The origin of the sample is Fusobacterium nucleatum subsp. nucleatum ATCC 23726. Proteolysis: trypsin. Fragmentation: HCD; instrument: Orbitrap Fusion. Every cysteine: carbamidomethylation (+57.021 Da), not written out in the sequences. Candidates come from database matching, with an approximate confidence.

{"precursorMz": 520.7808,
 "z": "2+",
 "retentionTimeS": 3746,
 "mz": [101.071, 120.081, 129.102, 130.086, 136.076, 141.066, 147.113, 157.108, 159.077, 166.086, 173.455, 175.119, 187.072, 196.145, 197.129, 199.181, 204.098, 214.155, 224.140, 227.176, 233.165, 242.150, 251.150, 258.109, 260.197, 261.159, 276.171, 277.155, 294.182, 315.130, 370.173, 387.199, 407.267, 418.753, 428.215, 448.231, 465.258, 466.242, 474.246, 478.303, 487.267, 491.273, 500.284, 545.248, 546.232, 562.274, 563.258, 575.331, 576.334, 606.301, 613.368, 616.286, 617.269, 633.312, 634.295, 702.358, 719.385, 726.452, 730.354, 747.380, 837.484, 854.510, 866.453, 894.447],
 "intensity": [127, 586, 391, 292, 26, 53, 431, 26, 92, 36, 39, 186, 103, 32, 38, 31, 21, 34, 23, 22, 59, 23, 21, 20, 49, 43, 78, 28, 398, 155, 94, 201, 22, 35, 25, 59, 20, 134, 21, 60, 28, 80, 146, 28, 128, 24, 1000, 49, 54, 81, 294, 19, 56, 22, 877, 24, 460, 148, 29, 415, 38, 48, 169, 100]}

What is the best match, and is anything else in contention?
RGFSN[+0.9840]AIFK
Confidence in the match: high

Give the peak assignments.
[(147.113, "y1"), (294.182, "y2"), (407.267, "y3"), (478.303, "y4"), (448.231, "b4"), (563.258, "b5"), (634.295, "b6"), (747.380, "b7"), (894.447, "b8"), (129.102, "y1-H2O"), (130.086, "y1-NH3"), (276.171, "y2-H2O"), (277.155, "y2-NH3"), (545.248, "b5-H2O"), (546.232, "b5-NH3"), (616.286, "b6-H2O"), (617.269, "b6-NH3"), (730.354, "b7-NH3"), (606.301, "a6"), (719.385, "a7"), (866.453, "a8"), (159.077, "int N[+0.9840]A-CO"), (187.072, "int N[+0.9840]A"), (233.165, "int IF-CO"), (261.159, "int IF"), (120.081, "imm F")]

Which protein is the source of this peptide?
Large ribosomal subunit protein uL15 (rplO, Q8RIH5), residues 63 to 71.

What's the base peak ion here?
The ion observed at m/z 563.258 is b5. It represents the first 5 residues (RGFSN), charge 1+.

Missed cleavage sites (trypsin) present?
missed=1; after R1.